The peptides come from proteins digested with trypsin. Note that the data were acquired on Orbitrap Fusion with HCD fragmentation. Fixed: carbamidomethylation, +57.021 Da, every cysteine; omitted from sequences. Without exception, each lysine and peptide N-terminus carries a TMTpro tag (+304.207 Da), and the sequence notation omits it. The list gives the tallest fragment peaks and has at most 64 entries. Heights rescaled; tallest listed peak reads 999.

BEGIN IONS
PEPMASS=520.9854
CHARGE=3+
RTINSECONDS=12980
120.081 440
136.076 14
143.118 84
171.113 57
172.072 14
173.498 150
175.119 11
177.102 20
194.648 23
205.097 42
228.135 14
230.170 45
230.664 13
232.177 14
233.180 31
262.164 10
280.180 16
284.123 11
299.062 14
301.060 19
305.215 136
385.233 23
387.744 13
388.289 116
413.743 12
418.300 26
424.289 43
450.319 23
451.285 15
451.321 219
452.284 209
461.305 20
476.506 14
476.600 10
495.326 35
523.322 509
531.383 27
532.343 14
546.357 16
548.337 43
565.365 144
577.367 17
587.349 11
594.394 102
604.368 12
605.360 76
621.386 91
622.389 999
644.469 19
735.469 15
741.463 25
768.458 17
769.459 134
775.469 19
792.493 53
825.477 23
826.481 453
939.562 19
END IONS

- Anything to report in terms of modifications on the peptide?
  Modifications to report: none.

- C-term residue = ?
  Lysine [K].

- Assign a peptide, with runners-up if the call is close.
  FAVFGLGNK
Confidence in the match: firm
Competing matches: none in contention

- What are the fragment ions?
  120.081 [Imm-F]; 143.118 [internal AV-CO]; 171.113 [internal AV]; 172.072 [internal GN]; 177.102 [internal FG-CO]; 205.097 [internal FG]; 228.135 [internal GLG]; 305.215 [cleaved tag]; 424.289 [a1]; 451.321 [y1]; 452.284 [b1]; 495.326 [a2]; 523.322 [b2]; 548.337 [y2-NH3]; 565.365 [y2]; 594.394 [a3]; 605.360 [y3-NH3]; 622.389 [b3]; 735.469 [y4]; 741.463 [a4]; 769.459 [b4]; 775.469 [y5-NH3]; 792.493 [y5]; 826.481 [b5]; 939.562 [b6]

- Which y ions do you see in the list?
  y1, y2, y4 and y5.

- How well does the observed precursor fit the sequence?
  The error is +1.5 ppm relative to the theoretical m/z of 520.9846.

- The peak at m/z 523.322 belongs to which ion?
  Assignment for m/z 523.322: b2, i.e. the first 2 residues (FA), charge 1+.

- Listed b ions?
  b1, b2, b3, b4, b5 and b6.